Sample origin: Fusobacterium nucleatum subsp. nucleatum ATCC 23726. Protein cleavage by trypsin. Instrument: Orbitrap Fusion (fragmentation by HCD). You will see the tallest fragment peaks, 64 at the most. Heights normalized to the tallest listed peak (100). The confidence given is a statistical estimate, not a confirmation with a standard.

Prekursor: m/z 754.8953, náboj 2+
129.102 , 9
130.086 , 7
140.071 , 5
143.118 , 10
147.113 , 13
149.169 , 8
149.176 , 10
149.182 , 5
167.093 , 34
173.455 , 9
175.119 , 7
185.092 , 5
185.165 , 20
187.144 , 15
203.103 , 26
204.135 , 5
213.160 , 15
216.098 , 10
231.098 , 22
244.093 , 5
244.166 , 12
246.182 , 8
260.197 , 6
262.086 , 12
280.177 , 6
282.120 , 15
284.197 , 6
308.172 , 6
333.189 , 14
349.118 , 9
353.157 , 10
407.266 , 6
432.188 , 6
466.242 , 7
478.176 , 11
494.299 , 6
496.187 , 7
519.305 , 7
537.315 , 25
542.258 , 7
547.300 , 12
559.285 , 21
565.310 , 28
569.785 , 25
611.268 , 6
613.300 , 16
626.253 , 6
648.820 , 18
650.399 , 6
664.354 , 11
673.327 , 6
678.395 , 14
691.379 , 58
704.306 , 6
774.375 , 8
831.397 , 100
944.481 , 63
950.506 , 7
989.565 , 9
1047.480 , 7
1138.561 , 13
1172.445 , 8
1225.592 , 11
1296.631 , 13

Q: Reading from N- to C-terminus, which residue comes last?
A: Arginine, written R.

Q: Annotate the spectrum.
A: 175.119 y1 +R; 333.189 y3 +TG; 559.285 y5 +PE; 673.327 y6 +N; 774.375 y7 +T; 831.397 y8 +G; 944.481 y9 +I; 1138.561 y10 +H[Carbamidomethyl]; 569.785 y10^2; 1225.592 y11 +S; 613.300 y11^2; 1296.631 y12 +A; 648.820 y12^2; 213.160 b2 +VI; 284.197 b3 +A; 565.310 b5 +SH[Carbamidomethyl]; 678.395 b6 +I; 950.506 b9 +GTN; 542.258 y5-17; 547.300 b5-18; 185.165 a2; 537.315 a5; 650.399 a6; 203.103 internal ET-28; 216.098 internal TN; 231.098 internal ET; 280.177 internal H[Carbamidomethyl]I-28; 282.120 internal SH[Carbamidomethyl]; 308.172 internal H[Carbamidomethyl]I; 353.157 internal ASH[Carbamidomethyl]; 466.242 internal IASH[Carbamidomethyl]

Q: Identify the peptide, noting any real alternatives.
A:
- VIASH[Carbamidomethyl]IGTNPETGR (high)

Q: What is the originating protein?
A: 3-oxoacid CoA-transferase, A subunit (ctfA, D5RCS0), residues 73 to 86.

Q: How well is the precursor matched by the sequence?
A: m/z (calc) = 754.8944; error = +1.2 ppm.

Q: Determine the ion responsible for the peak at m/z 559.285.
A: m/z 559.285 = y5; the last 5 residues (PETGR), charge 1+.